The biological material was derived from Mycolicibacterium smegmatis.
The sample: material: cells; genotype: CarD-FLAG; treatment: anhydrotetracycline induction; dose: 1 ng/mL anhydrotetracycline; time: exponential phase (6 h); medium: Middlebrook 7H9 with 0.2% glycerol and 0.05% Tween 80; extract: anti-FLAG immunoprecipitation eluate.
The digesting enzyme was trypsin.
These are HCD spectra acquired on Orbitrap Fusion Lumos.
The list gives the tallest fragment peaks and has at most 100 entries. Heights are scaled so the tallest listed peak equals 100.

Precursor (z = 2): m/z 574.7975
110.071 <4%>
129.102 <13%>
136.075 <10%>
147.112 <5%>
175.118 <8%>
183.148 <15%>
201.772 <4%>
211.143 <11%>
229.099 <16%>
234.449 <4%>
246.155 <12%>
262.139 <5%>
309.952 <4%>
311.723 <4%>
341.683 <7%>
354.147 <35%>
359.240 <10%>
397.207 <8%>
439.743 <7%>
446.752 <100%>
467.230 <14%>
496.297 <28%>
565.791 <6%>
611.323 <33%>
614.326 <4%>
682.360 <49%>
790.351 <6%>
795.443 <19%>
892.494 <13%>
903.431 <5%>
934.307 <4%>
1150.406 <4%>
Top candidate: C(pyrocam)LPLADHIAR
Confidence: fair, 75%
Also possible: none in contention
Peak assignments:
175.12: y1
246.16: y2
359.24: y3
496.30: y4
611.32: y5
682.36: y6
341.68: y6^2
795.44: y7
892.49: y8
446.75: y8^2
354.15: b3
467.23: b4
790.35: b7
903.43: b8
229.10: a2
565.79: precursor-H2O^2
183.15: int(LP-CO)
211.14: int(LP)
397.21: int(PLAD)
110.07: imm. H